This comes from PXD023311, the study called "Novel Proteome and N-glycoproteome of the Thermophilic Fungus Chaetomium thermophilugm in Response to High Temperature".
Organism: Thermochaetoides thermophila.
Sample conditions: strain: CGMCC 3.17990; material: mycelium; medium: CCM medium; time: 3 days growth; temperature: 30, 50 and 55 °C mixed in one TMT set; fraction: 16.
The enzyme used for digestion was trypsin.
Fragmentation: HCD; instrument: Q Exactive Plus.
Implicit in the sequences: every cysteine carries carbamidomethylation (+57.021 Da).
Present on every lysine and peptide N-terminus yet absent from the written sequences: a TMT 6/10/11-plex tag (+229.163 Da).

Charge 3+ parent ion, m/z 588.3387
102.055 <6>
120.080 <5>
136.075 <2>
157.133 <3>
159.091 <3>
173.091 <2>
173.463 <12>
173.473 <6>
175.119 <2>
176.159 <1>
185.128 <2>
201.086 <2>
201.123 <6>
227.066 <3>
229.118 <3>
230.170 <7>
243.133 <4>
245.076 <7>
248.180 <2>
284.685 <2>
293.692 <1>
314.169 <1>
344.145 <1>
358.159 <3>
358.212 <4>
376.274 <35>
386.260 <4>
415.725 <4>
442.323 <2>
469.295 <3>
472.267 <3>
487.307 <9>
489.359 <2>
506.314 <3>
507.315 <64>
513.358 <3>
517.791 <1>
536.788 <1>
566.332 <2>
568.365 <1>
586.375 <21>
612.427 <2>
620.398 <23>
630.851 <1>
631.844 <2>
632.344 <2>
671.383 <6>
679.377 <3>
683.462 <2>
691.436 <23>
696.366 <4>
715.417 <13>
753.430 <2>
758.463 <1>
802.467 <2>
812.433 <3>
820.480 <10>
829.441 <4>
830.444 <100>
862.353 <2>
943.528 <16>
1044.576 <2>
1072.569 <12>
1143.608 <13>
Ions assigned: y1 +K (376.274), y2 +M (507.315), y3 +I (620.398), y4 +A (691.436), y5 +E (820.480), b2 +GV (386.260), b3 +T (487.307), b4 +V (586.375), b5 +E (715.417), b6 +D (830.444), b7 +I (943.528), b8 +E (1072.569), b9 +A (1143.608), y5-18 (802.467), b3-18 (469.295), b4-18 (568.365), b6-18 (812.433), a8 (1044.576), int(AI-28) (157.133), int(EA-28) (173.091), int(AI) (185.128), int(EA) (201.086), int(VT) (201.123), int(ED-18) (227.066), int(VE) (229.118), int(IE) (243.133), int(ED) (245.076), int(IEA) (314.169), int(VED) (344.145), int(EDI) (358.159), E immonium (102.055), whole tag (230.170)
Top candidate: GVTVEDIEAIMK [0.99]
Chemical formula: C72[13C]8H137N15[15N]2O24S | Calculated mass: 1761.9952 Da | Explained intensity: 81% | Source protein: Glutamate dehydrogenase (CTHT_0027970, G0S7F6) | Protein positions: 262-273 | Protein's organism: Chaetomium thermophilum | Neutral mass: 1761.994 Da | Order not fixed by the main ion series: G1-V2